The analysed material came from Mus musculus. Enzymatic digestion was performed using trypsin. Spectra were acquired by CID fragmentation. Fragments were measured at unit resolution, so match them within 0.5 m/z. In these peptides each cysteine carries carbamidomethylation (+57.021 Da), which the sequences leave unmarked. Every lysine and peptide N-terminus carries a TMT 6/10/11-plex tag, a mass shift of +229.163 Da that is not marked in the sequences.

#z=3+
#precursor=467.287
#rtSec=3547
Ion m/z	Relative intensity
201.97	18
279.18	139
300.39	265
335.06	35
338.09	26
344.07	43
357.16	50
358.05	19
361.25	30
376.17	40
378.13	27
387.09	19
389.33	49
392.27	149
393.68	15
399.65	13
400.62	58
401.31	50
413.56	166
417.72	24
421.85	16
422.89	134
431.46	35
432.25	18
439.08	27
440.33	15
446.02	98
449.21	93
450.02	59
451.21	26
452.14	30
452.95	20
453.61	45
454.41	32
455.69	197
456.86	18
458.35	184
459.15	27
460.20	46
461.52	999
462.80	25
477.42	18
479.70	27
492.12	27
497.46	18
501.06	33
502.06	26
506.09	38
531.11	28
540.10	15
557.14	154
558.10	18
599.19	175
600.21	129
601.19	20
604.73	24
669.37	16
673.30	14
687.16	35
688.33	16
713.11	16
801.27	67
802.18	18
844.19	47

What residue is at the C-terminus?
Arginine, R.

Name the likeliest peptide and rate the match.
LTGVSNPITIR
How sure: 99%

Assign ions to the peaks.
461.52: parent-H2O+++, 300.39: y(5)++, 599.19: y(5), 557.14: b(9)++, 392.27: b(6)-H2O++ or y(7)-NH3++, 801.27: b(6), 400.62: y(7)++, 357.16: y(6)++, 344.07: b(5)++, 687.16: b(5), 501.06: b(3), 802.18: b(6) 13C, 688.33: b(5) 13C

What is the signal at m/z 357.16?
What appears at m/z 357.16 is y(6)++, namely the last 6 residues (NPITIR), charge 2+.

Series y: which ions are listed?
y5, y6 and y7.

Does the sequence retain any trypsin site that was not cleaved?
It has none.